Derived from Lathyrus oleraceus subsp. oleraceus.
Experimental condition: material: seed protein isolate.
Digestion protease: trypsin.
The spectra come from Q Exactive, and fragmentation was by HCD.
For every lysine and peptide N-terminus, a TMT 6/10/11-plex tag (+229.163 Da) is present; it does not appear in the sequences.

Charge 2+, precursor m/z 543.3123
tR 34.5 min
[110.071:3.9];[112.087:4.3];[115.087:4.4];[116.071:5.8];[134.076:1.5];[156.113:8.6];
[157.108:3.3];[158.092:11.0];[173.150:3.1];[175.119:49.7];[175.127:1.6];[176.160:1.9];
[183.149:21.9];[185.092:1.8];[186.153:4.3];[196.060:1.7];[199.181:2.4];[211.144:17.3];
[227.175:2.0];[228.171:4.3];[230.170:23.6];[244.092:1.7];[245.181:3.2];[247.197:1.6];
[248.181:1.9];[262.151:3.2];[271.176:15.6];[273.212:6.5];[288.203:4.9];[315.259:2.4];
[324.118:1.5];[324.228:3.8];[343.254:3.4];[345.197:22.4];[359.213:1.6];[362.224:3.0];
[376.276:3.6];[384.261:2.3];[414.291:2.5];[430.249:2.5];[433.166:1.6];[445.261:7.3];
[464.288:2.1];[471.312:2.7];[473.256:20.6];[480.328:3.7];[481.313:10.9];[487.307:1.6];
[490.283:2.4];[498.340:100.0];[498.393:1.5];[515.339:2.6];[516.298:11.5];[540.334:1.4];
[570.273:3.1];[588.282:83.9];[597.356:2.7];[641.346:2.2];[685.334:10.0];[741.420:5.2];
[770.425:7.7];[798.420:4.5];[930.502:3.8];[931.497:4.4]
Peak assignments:
175.119,y1 +R
288.203,y2 +L
498.340,y4 +PI
741.420,y6 +QD
345.197,b1 +D
473.256,b2 +Q
588.282,b3 +D
685.334,b4 +P
798.420,b5 +I
157.108,y1-18
158.092,y1-17
271.176,y2-17
384.261,y3-17
480.328,y4-18
481.313,y4-17
570.273,b3-18
445.261,a2
770.425,a5
183.149,int(PI-28)
199.181,int(IL-28)
211.144,int(PI)
227.175,int(IL)
244.092,int(QD)
324.228,int(PIL)
112.087,imm(R-17)
230.170,cleaved tag
Suggested sequence: DQDPILR
Confidence: near certain
Mods: only the fixed ones; Formula: C44[13C]4H81N12[15N]O15; Calculated mass: 1084.6080 Da; Bond coverage: 6 of 6; Protein's organism: Pisum sativum; Neutral mass: 1084.610 Da